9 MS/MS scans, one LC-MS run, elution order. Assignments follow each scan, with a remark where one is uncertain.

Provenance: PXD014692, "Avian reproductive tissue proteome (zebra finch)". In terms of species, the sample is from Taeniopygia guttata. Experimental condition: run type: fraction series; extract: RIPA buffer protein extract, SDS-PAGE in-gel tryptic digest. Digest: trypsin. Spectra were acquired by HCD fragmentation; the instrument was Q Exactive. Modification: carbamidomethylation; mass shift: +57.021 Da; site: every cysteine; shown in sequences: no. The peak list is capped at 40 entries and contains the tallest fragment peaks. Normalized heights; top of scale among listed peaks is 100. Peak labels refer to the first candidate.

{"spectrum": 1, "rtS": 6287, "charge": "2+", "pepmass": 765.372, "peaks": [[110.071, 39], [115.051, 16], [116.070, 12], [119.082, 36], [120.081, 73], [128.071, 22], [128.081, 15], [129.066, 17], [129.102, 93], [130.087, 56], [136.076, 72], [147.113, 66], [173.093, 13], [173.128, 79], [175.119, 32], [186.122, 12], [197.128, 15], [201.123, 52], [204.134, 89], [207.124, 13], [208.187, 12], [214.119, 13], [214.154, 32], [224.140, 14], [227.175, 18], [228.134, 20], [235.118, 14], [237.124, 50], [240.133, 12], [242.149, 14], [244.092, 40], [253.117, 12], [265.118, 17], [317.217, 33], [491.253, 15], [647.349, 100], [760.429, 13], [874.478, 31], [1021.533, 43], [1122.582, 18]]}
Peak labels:
175.119: y(1)
491.253: y(5)
647.349: y(7)
760.429: y(8)
874.478: y(9)
1021.533: y(10)
1122.582: y(11)
115.051: b(2)
244.092: b(3)
120.081: immonium F
136.076: immonium Y
Leading candidate: GGEYTFNIGVTSAGR as its M+1 isotope [99%]

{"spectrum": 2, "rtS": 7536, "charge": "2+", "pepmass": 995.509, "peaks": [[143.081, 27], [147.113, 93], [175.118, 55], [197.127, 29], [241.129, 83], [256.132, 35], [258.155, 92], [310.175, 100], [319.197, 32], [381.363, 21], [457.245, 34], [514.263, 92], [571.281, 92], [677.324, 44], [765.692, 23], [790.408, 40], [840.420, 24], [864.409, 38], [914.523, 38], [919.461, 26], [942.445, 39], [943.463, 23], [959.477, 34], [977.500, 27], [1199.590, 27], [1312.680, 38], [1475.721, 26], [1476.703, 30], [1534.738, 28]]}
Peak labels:
147.113: y(1)
310.175: y(2)
457.245: y(3)
514.263: y(4)
677.324: y(5)
790.408: y(6)
919.461: y(7)
258.155: b(2)
571.281: b(5)
942.445: b(8)
1199.590: b(10)
1312.680: b(11)
1475.721: b(12)
840.420: b(14)++
241.129: b(2)-NH3
Leading candidate: TRPTDEELKELYGFYK as its M+1 isotope [99%]

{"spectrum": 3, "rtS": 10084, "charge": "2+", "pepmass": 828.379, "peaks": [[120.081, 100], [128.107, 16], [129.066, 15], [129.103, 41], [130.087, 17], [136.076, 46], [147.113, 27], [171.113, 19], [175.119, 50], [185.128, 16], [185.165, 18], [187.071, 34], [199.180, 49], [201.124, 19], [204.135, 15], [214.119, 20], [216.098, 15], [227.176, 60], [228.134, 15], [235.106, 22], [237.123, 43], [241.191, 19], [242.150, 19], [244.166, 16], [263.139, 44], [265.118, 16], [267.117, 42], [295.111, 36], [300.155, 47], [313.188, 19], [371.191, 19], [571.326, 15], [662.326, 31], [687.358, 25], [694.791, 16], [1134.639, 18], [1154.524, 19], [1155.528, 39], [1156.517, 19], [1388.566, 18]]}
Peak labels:
147.113: y(1)
204.135: y(2)
1154.524: y(10)
187.071: b(2)
300.155: b(3)
371.191: b(4)
129.103: y(1)-H2O
130.087: y(1)-NH3
120.081: immonium F
1155.528: y(10) 13C
Leading candidate: DALAEPEMMVTDFGK as its M+2 isotope [80%]

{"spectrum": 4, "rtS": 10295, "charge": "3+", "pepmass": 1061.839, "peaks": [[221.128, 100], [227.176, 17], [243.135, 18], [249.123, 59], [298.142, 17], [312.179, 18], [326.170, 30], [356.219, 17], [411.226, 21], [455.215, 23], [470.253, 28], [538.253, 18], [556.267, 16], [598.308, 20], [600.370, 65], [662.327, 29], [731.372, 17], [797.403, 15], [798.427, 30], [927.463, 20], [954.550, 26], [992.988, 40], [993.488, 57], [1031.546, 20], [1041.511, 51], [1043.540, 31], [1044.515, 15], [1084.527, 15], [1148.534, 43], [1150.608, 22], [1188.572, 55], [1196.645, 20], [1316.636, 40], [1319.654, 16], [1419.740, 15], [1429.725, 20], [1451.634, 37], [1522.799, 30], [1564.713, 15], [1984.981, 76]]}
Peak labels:
312.179: y(2)
470.253: y(4)
598.308: y(5)
798.427: y(7)
927.463: y(8)
1041.511: y(9)
1188.572: y(10)
1316.636: y(11)
1429.725: y(12)
1984.981: y(17)
992.988: y(17)++
249.123: b(2)
221.128: a(2)
326.170: PID internal
455.215: PIDE internal
556.267: PIDET internal
993.488: y(17)++ 13C
Leading candidate: TFTTNDSDTTIPIDETLQFNESLQSAHR as its M+2 isotope [85%]

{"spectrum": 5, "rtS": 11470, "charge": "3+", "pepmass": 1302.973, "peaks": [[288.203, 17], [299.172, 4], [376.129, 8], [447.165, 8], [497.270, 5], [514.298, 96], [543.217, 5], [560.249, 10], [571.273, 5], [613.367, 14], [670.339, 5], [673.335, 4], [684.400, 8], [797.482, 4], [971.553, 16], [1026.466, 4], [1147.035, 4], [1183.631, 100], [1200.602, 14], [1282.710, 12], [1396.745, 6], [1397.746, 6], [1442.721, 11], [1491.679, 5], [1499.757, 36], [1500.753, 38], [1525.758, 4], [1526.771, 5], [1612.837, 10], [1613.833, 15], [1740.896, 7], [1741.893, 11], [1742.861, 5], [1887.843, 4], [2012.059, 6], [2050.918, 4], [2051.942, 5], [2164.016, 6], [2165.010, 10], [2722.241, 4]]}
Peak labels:
288.203: y(2)
514.298: y(4)
613.367: y(5)
684.400: y(6)
797.482: y(7)
971.553: y(9)
1183.631: y(11)
1282.710: y(12)
1442.721: y(13)
1499.757: y(14)
1612.837: y(15)
1740.896: y(16)
376.129: b(3)
447.165: b(4)
560.249: b(5)
673.335: b(6)
1200.602: b(10)
1525.758: b(13)
1887.843: b(16)
2050.918: b(17)
2164.016: b(18)
497.270: y(4)-NH3
543.217: b(5)-NH3
299.172: QLG internal
571.273: PDSSLA internal
1500.753: y(14) 13C
1526.771: b(13) 13C
1613.833: y(15) 13C
1741.893: y(16) 13C
2165.010: b(18) 13C
Leading candidate: NNM[Oxidation]ALLELERPVECSDYIQLGCVPDSSLAVPELR as its M+3 isotope [98%]

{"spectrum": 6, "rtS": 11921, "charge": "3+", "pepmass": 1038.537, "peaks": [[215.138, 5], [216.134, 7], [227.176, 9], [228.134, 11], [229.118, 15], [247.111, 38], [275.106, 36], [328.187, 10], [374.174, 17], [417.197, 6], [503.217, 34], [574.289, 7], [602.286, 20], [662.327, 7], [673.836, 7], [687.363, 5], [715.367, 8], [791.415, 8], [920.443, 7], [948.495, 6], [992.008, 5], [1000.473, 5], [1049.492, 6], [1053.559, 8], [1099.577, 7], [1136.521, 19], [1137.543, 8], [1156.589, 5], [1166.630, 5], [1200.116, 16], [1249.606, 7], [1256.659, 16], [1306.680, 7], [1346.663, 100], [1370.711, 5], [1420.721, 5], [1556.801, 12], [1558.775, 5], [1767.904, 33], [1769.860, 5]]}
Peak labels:
791.415: y(6)
920.443: y(7)
1049.492: y(8)
1136.521: y(9)
1249.606: y(10)
1346.663: y(11)
673.836: y(11)++
1767.904: y(15)
948.495: y(16)++
992.008: y(17)++
1156.589: y(20)++
1200.116: y(21)++
1256.659: y(22)++
1370.711: y(24)++
1556.801: b(14)
215.138: TL internal
216.134: SK internal
229.118: VE internal
328.187: VEV internal
417.197: ISDT internal
Leading candidate: CIVEVISDTLSKPNPLPISEECLETLR as its M+1 isotope [99%]

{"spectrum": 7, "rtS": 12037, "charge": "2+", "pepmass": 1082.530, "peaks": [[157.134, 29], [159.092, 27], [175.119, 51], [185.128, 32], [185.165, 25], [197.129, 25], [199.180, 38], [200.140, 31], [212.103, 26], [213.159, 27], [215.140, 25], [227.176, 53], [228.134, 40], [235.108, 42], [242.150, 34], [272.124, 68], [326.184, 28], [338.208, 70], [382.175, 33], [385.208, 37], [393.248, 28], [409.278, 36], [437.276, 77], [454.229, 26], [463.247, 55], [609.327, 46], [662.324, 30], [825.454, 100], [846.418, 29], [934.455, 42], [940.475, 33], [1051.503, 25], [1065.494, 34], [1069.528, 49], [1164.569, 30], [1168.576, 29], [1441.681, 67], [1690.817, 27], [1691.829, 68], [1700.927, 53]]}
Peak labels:
934.455: y(9)
1065.494: y(10)
1164.569: y(11)
235.108: b(2)
382.175: b(3)
Leading candidate: AYFILDEFVMGGEIQDTSK as its M+1 isotope [75%]

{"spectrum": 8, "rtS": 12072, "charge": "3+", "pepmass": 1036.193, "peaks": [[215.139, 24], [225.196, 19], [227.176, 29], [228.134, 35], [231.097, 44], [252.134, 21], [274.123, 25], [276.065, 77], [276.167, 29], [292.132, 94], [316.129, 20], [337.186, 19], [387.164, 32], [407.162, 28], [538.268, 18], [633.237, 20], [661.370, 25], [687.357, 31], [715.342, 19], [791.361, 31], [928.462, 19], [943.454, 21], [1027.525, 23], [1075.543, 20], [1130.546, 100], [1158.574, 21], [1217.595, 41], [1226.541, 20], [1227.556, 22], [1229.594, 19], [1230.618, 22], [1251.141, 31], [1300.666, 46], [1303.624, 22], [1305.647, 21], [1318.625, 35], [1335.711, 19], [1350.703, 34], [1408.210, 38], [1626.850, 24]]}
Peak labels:
292.132: y(2)
407.162: y(3)
1303.624: y(11)
1626.850: y(14)
928.462: b(8)
1075.543: b(9)
538.268: b(9)++
1305.647: b(11)
1251.141: b(22)++
1300.666: b(23)++
274.123: y(2)-H2O
715.342: y(6)-H2O
Leading candidate: IPGFTQFHFMVSSPLLSRPTEQVVDCI as its M+1 isotope [90%]

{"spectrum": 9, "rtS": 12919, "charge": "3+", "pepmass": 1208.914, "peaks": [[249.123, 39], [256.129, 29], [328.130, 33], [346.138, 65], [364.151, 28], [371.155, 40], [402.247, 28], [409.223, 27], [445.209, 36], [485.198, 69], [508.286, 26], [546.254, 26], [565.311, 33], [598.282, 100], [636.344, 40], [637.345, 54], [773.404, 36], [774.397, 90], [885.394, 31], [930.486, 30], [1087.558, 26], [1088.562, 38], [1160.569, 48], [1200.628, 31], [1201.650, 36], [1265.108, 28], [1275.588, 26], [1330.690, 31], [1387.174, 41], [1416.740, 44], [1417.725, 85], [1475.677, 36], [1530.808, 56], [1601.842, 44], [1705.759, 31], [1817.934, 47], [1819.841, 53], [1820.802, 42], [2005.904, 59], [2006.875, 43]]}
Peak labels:
409.223: y(3)
508.286: y(4)
774.397: y(6)
930.486: y(8)
1160.569: y(10)
1275.588: y(11)
1475.677: y(13)
1705.759: y(15)
1819.841: y(16)
2005.904: y(17)
1265.108: y(22)++
1387.174: y(24)++
364.151: b(3)
346.138: b(3)-H2O
445.209: b(4)-H2O
546.254: b(5)-H2O
249.123: a(2)
Leading candidate: EFSVTDATPFPISLLWNTEAEDTEGVHEVFSR as its M+1 isotope [90%]